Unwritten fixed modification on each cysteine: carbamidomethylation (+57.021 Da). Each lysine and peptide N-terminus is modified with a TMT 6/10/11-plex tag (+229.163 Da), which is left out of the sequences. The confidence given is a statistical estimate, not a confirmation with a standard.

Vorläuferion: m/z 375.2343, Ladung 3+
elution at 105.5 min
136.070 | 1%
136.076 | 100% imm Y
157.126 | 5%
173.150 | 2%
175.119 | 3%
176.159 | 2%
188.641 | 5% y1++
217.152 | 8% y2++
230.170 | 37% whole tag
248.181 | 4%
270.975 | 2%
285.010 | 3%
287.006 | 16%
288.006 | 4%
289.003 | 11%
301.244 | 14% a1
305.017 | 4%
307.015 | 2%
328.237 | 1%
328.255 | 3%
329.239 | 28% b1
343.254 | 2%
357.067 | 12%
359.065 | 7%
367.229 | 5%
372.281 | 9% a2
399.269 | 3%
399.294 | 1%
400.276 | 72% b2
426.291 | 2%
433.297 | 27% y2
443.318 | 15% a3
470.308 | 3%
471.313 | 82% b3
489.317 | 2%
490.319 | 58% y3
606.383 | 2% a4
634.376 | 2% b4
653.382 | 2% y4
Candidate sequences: {"VAAYGGK": "good"}
Formula: C46[13C]8H88N10[15N]2O13; Calculated mass: 1122.6803 Da; Error: +0.7 ppm; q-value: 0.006; Protein: Basement membrane-specific heparan sulfate proteoglycan core protein (HSPG2, P98160); Protein positions: 1408-1414; Neutral mass: 1122.681 Da; Order taken from the database: none

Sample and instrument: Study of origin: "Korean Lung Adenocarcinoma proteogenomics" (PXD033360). The sample was sourced from Homo sapiens. Conditions of this sample: material: lung tissue; clinical group: never-smoker lung adenocarcinoma without EGFR or ALK alteration; extract: tryptic peptides, high-pH reversed-phase fraction, global proteome; fraction: 14. Digestion enzyme: trypsin. Acquisition details: instrument Q Exactive, fragmentation HCD.